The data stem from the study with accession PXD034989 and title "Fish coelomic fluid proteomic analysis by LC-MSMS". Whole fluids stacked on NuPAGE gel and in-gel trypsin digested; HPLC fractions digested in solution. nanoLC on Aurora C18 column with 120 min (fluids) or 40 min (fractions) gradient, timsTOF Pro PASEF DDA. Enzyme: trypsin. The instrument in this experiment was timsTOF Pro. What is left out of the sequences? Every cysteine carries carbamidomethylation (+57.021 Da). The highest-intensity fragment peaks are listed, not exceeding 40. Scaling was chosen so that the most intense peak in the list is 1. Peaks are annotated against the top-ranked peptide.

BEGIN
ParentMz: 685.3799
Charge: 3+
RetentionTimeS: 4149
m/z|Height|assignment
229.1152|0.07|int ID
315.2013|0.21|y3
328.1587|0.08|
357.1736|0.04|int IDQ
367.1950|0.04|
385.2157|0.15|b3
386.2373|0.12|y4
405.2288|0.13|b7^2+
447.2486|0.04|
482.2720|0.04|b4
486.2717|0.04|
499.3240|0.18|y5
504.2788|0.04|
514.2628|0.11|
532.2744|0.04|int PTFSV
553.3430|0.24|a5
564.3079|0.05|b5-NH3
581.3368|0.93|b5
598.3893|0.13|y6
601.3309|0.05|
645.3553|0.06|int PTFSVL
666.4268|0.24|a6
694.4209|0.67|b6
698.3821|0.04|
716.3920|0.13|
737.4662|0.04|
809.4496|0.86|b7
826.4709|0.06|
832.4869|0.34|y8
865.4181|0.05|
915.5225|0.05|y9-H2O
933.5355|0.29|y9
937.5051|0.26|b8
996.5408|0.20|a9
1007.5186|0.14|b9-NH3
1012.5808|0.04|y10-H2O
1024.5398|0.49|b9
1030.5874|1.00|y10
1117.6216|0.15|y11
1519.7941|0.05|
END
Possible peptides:
- IRDPVIDQSPTFSVLAPAK, probability 99%
Modified residues: none | Elemental formula: C93H152N24O28 | Mass error: -1.4 ppm | Bond coverage: 13 of 18 | Protein match: Complement C3-like (LOC113065133, A0A6P6M5W1) | Measured neutral mass: 2053.118 Da | Stretches of unproven order: I1-D3, F12-S13, P17-K19